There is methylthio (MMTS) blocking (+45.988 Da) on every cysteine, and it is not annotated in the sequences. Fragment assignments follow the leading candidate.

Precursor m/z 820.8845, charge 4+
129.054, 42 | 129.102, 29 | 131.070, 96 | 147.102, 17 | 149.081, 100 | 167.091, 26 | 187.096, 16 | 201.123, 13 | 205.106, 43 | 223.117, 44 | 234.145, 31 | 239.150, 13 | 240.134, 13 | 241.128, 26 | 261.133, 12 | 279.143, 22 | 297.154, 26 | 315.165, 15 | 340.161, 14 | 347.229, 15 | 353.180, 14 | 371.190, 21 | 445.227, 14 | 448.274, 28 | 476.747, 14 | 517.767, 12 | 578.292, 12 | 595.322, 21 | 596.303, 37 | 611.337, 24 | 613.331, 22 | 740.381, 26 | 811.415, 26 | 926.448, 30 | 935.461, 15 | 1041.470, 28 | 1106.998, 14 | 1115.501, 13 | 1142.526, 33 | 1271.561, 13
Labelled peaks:
- b5-NH3, 596.30
- y10, 1142.53
- y2, 234.15
- y8, 926.45
- y1-H2O, 129.10
- y9, 1041.47
- y4, 448.27
- y6, 740.38
- y7, 811.42
- y5, 611.34
- b5, 613.33
- b5-H2O, 595.32
- int(VEAA), 371.19
- b9-NH3, 935.46
- y3, 347.23
- b9++, 476.75
- int(PAGN), 340.16
- y20-NH3++, 1107.00
- y20++, 1115.50
- int(LS), 201.12
- b2-NH3, 240.13
- b2-H2O, 239.15
- y11, 1271.56
- b10-NH3++, 517.77
Suggested sequence: QKQDIPAGNVEESDKVEAAETDDAEYTLSK
Est. probability: 90%
Intensity explained: 49%
Bond coverage: 13 of 29
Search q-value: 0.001
Taxon: Marchantia polymorpha
Residues whose order the peaks leave open: Q1-I5, P6-N9, E11-A19, S29-K30

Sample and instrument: Species: Marchantia polymorpha. Protein digestion was performed with trypsin. Acquisition details: instrument Orbitrap Exploris 480, fragmentation HCD.